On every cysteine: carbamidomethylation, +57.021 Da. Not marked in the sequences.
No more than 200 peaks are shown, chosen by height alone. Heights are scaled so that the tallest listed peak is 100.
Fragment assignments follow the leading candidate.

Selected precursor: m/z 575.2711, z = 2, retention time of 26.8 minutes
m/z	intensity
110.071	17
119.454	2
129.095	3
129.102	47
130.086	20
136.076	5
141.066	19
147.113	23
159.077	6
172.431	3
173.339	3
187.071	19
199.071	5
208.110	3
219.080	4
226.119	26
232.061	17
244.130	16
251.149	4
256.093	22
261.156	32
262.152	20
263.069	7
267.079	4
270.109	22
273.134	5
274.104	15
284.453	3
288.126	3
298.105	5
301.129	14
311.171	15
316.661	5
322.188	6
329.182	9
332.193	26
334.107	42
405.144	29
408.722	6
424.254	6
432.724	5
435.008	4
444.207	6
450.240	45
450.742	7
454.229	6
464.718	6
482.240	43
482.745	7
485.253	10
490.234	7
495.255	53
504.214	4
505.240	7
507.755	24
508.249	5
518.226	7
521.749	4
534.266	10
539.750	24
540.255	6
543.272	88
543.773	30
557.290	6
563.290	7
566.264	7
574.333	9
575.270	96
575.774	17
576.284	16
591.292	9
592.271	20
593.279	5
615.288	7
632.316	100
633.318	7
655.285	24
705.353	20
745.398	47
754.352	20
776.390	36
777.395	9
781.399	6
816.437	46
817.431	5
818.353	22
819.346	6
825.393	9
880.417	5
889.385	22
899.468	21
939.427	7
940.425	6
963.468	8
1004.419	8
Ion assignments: 147.113 y1 +K | 261.156 y2 +N | 332.193 y3 +A | 495.255 y4 +Y | 632.316 y5 +H | 316.661 y5(2+) | 745.398 y6 +L | 816.437 y7 +A | 408.722 y7(2+) | 963.468 y8 +M[+15.9949] | 482.240 y8(2+) | 539.750 y9(2+) +D | 187.071 b2 +AD | 334.107 b3 +M[+15.9949] | 405.144 b4 +A | 518.226 b5 +L | 655.285 b6 +H | 818.353 b7 +Y | 889.385 b8 +A | 129.102 y1-H2O | 130.086 y1-NH3 | 244.130 y2-NH3 | 615.288 y5-NH3 | 899.468 y8-CH4SO | 450.240 y8-CH4SO(2+) | 507.755 y9-CH4SO(2+) | 270.109 b3-CH4SO | 454.229 b5-CH4SO | 591.292 b6-CH4SO | 754.352 b7-CH4SO | 825.393 b8-CH4SO | 939.427 b9-CH4SO | 159.077 a2 | 490.234 a5 | 543.272 parent-CH4SO(2+) | 566.264 parent-H2O(2+) | 575.270 parent(2+) | 219.080 int. M[+15.9949]A | 251.149 int. LH | 263.069 int. DM[+15.9949] | 273.134 int. HY-CO | 301.129 int. HY | 322.188 int. ALH | 485.253 int. ALHY | 110.071 H immonium | 136.076 Y immonium | 450.742 y8-CH4SO(2+) M+1 | 482.745 y8(2+) M+1 | 540.255 y9(2+) M+1 | 543.773 parent-CH4SO(2+) M+1 | 575.774 parent(2+) M+1 | 633.318 y5 M+1 | 940.425 b9-CH4SO M+1
Peptide: ADM[+15.9949]ALHYANK
Posterior probability: 0.99
Molecular formula: C49H76N14O16S
Intensity explained: 75%
Backbone bonds with an ion: 9 of 9
Organism: Homo sapiens

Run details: Taxon: Homo sapiens. Fragmentation | HCD.